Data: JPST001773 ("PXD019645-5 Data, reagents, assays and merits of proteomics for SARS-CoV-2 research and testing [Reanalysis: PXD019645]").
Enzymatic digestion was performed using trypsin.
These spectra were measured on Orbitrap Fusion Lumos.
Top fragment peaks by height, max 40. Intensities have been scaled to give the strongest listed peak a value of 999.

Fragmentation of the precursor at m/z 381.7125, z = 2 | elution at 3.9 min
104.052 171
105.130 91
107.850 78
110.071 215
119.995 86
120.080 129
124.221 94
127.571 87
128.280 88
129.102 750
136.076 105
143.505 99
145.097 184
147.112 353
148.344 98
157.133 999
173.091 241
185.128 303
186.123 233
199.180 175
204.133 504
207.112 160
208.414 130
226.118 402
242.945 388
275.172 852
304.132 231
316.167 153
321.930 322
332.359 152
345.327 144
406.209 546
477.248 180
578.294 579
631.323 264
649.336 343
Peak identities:
104.05 imm(M)
129.10 y1-H2O
145.10 internal AT-CO
147.11 y1
157.13 a2
173.09 internal AT
185.13 b2
186.12 y2-H2O
204.13 y2
275.17 y3
304.13 internal TAM
316.17 y7-H2O 2+
406.21 y4
477.25 y5
578.29 y6
631.32 y7-H2O
649.34 y7
Likeliest peptide: LATAMAGK
Estimated confidence: 99%
Precursor mass error: -0.1 ppm
Explained intensity: 69%
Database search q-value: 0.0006
Measured neutral mass: 761.410 Da
Order taken from the database: none